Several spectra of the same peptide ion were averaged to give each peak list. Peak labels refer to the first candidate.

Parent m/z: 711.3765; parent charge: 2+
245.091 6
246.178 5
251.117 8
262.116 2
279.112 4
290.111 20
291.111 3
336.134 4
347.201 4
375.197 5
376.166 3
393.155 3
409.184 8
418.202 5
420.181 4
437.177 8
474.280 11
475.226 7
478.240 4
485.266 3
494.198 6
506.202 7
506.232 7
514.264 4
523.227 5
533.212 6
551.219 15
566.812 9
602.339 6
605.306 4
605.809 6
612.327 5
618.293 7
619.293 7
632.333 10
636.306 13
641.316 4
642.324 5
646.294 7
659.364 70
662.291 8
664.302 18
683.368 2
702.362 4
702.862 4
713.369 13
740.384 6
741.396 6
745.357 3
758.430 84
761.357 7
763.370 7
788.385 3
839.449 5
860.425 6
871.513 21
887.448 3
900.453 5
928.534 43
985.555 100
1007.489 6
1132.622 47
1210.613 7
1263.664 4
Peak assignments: 246.178 y2+ +VK, 474.280 y4+ +EV, 602.339 y5+ +Q, 659.364 y6+ +G, 758.430 y7+ +V, 871.513 y8+ +I, 928.534 y9+ +G, 985.555 y10+ +G, 1132.622 y11+ +F, 566.812 y11++, 1263.664 y12+ +M, 632.333 y12++, 290.111 b3+ +SAM, 437.177 b4+ +F, 494.198 b5+ +G, 551.219 b6+ +G, 664.302 b7+ +I, 763.370 b8+ +V, 741.396 y7-NH3+, 533.212 b6-H2O+, 646.294 b7-H2O+, 745.357 b8-H2O+, 262.116 a3+, 409.184 a4+, 523.227 a6+, 636.306 a7+, 702.362 precursor-H2O++, 702.862 precursor-NH3++, 251.117 int. MF-CO, 279.112 int. MF, 336.134 int. MFG, 375.197 int. FGGI, 393.155 int. MFGG, 291.111 b3+ 13C
Ranked matches:
1. SAMFGGIVGQEVVK	99%
Modified residues: none | Formula: C63H104N16O19S | Monoisotopic mass: 1420.7384 Da | Explained intensity: 78% | Cleavages seen: 10 of 13

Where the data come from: This sample is of Zea mays origin. Tandem mass spectra were obtained by CID.